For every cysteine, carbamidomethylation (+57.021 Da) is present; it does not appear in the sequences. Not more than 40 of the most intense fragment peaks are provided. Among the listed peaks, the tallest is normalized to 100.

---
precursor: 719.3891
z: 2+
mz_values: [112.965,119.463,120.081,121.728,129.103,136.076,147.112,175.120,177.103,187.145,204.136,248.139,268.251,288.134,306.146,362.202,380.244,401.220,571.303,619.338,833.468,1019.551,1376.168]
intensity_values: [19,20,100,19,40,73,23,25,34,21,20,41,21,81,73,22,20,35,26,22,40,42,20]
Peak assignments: 120.081 [imm(F)]; 129.103 [y1-18]; 147.112 [y1]; 177.103 [a2]; 204.136 [y2]; 288.134 [b3-18]; 306.146 [b3]; 362.202 [y4]; 401.220 [b4-18]; 619.338 [y7]; 833.468 [y9]; 1019.551 [y10]
Peptide candidates: {"GFTIWLTGLSASGK": 0.99}
Modified residues: none | Molecular formula: C67H104N16O19 | Mass error: -1.9 ppm | Intensity explained: 64% | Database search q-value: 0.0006 | Protein match: Adenylyl-sulfate kinase (BJF96_g7564, A0A2J8BWN4) | Position in protein: 24-37 | Measured neutral mass: 1436.764 Da | Residues whose order the peaks leave open: G1-T3, L6-T7, G8-S10, A11-S12

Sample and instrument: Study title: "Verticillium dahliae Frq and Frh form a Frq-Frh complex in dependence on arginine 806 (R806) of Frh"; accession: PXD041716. The origin of the sample is Verticillium dahliae JR2. Conditions of this sample: strain: JR2; material: mycelium; medium: simulated xylem medium; time: 2 days; extract: GFP pull-down eluate. Proteolytic enzyme: trypsin. Data were collected on Q Exactive HF. Processing: isotope clusters collapsed and converted to charge 1; other peaks left as measured.